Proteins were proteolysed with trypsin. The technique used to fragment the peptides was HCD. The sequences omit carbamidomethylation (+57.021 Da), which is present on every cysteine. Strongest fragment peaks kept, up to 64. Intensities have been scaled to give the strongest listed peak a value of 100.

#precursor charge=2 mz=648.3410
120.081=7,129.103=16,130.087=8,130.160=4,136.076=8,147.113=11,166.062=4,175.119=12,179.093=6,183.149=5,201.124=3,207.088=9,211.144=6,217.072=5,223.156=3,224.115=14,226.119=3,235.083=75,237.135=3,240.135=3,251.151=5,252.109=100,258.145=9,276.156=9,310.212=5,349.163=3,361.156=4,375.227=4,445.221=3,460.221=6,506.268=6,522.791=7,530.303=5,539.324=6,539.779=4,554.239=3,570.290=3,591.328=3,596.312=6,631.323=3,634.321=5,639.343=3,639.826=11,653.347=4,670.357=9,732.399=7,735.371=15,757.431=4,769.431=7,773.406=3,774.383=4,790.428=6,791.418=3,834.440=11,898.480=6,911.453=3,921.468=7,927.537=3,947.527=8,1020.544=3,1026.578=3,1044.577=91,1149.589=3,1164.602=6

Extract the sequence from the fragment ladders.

Precursor neutral mass is 1294.667 Da (m/z 648.3410, charge state 2+).

From a start of water plus a proton (19.018), the y ions read from the C-terminal end:
y1 147.113: +128.095 = K
y2 276.156: +129.043 = E
y3 375.227: +99.071 = V
y4 506.268: +131.041 = M
y5 634.321: +128.053 = Q
y6 735.371: +101.050 = T
y7 834.440: +99.069 = V
y8 947.527: +113.087 = L/I
y9 1044.577: +97.050 = P
Step from the final y ion to the whole peptide (MH+): 251.10 = a gap, perhaps H + N

Starting from a proton (1.007), the b series reads from the N-terminus:
b2 252.109: +251.102 = a gap, perhaps H + N
b3 349.163: +97.054 = P
b(n) 790.428: +441.265 = an unread stretch
b(n) 921.468: +131.040 = M
b(n) 1020.544: +99.076 = V
b(n) 1149.589: +129.045 = E
From: last b ion; to: whole peptide (MH+ - H2O); difference: 128.08 = K

Putting the steps together: {251.102}PLVTQMVEK. This is not a full sequence. Read L as L or I.

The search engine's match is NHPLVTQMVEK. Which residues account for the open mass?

NH accounts for the 251.102 gap (calc. 251.102).
Total: 1294.670 Da calculated, 1294.667 Da from the precursor.

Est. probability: 99%
Marked peaks: y(1)+ (147.11), y(2)+ (276.16), y(3)+ (375.23), y(4)+ (506.27), y(5)+ (634.32), y(6)+ (735.37), y(7)+ (834.44), y(8)+ (947.53), y(9)+ (1044.58), y(9)++ (522.79), y(10)++ (591.33), b(2)+ (252.11), b(3)+ (349.16), b(7)+ (790.43), b(8)+ (921.47), b(9)+ (1020.54), b(10)+ (1149.59), y(1)-H2O+ (129.10), y(1)-NH3+ (130.09), y(2)-H2O+ (258.15), y(9)-H2O+ (1026.58), y(10)-NH3+ (1164.60), b(2)-NH3+ (235.08), b(4)-NH3+ (445.22), b(7)-NH3+ (773.41), a(2)+ (224.12), precursor-H2O++ (639.34), precursor-NH3++ (639.83), internal PL-CO (183.15), internal VT (201.12), internal PL (211.14), internal PLV (310.21), internal TQM (361.16), internal VTQM (460.22), internal PLVTQ (539.32), internal PLVTQM (670.36)